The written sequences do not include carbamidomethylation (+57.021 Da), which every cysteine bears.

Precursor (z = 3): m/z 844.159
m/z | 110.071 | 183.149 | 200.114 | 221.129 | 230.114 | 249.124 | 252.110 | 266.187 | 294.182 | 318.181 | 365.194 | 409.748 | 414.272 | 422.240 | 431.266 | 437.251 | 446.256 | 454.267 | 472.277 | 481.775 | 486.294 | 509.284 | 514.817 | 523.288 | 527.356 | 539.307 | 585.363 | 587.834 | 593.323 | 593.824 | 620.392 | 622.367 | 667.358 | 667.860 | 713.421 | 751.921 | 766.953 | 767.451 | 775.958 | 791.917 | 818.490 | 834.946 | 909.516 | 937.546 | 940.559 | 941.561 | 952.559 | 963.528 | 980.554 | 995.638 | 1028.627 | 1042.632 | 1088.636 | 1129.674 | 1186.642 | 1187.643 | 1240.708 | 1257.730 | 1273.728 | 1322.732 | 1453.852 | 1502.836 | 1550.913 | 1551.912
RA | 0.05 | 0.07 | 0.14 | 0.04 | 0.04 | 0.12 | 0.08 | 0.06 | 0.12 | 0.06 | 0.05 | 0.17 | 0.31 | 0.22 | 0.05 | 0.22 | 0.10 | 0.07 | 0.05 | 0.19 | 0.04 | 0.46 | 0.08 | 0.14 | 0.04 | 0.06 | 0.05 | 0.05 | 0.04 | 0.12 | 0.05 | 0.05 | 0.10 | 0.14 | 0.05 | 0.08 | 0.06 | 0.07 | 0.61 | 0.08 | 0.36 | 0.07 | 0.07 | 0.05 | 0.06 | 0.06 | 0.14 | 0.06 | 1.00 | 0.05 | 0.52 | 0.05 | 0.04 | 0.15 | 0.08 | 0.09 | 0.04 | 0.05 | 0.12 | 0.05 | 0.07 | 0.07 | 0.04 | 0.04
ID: (+43.01)-RPIPISTTAPPVQTPLPVIPHQK [very strong]
Monoisotopic mass: 2529.4431 Da; Share of listed intensity explained: 69%; From protein: LIM domain-binding protein 3 (LDB3, O75112); Location: 85-107; Order taken from the database: P2-I5, S6-T8, P15-L16, P17-V18, P20-K23
Peak annotations: 509.284 = y4 | 622.367 = y5 +I | 818.490 = y7 +PV | 409.748 = y7 2+ | 1028.627 = y9 +PL | 514.817 = y9 2+ | 1129.674 = y10 +T | 1257.730 = y11 +Q | 1453.852 = y13 +PV | 1550.913 = y14 +P | 775.958 = y14 2+ | 200.114 = b1 +(+43.01)-R | 620.392 = b5 | 909.516 = b8 +STT | 980.554 = b9 +A | 539.307 = b10 2+ +P | 587.834 = b11 2+ +P | 1273.728 = b12 +V | 1502.836 = b14 +QT | 751.921 = b14 2+ | 1240.708 = y11-NH3 | 766.953 = y14-H2O 2+ | 767.451 = y14-NH3 2+ | 446.256 = b8-H2O 2+ | 963.528 = b9-NH3 | 481.775 = b9-H2O 2+ | 952.559 = a9 | 230.114 = int QT | 294.182 = int PPV | 422.240 = int PPVQ | 523.288 = int PPVQT | 110.071 = imm H | 1551.912 = y14 M+1

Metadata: Sampled organism(s): Homo sapiens. The sample: clinical group: histologically normal; time: adult; material: esophagus; extract: basic reversed-phase peptide fractionation; method: basic reversed-phase fractionation, LTQ Orbitrap Velos; fraction: 01. Digestion was done with trypsin. Tandem mass spectra were obtained by HCD.